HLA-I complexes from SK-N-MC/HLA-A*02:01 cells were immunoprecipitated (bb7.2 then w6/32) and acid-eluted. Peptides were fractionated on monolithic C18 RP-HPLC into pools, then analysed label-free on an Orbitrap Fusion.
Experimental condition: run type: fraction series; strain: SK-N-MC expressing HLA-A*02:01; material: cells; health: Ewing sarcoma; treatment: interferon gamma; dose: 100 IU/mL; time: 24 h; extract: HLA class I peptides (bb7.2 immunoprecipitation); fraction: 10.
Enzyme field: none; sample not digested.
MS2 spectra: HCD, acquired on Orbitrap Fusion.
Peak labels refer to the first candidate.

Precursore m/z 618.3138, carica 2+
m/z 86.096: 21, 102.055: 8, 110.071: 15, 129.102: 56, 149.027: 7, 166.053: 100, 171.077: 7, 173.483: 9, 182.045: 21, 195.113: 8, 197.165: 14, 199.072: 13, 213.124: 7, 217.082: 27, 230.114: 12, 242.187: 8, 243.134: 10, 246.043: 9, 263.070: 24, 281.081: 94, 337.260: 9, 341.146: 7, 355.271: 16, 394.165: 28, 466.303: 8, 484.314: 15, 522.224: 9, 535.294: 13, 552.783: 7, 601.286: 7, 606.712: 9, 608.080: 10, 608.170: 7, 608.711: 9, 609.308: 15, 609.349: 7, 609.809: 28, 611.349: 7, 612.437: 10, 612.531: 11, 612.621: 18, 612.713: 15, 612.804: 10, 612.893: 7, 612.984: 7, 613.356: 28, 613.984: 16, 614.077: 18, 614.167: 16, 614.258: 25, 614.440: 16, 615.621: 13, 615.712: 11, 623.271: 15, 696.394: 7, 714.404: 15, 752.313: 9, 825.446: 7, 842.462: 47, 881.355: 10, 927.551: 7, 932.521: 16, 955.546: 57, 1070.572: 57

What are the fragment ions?
y1 = 166.053; y2 = 281.081; y3 = 394.165; y4 = 522.224; y5 = 623.271; y6 = 752.313; y7 = 881.355; b2 = 242.187; b3 = 355.271; b4 = 484.314; b5 = 613.356; b6 = 714.404; b7 = 842.462; b8 = 955.546; b9 = 1070.572; y2-CH4SO = 217.082; y2-H2O = 263.070; b3-H2O = 337.260; b4-H2O = 466.303; b6-H2O = 696.394; a8 = 927.551; parent-H2O²⁺ = 609.308; TQ internal = 230.114; LE internal = 243.134; imm L/I = 86.096; imm E = 102.055

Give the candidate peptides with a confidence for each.
KLLEETQLDM(+15.99)
Match confidence: 99%

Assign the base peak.
The peak at m/z 166.053 is assigned to y1, which represents the last residue (M), charge 1+.

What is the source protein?
Calcium homeostasis endoplasmic reticulum protein (CHERP, Q8IWX8), residues 145 to 154.

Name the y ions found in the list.
y1, y2, y3, y4, y5, y6 and y7.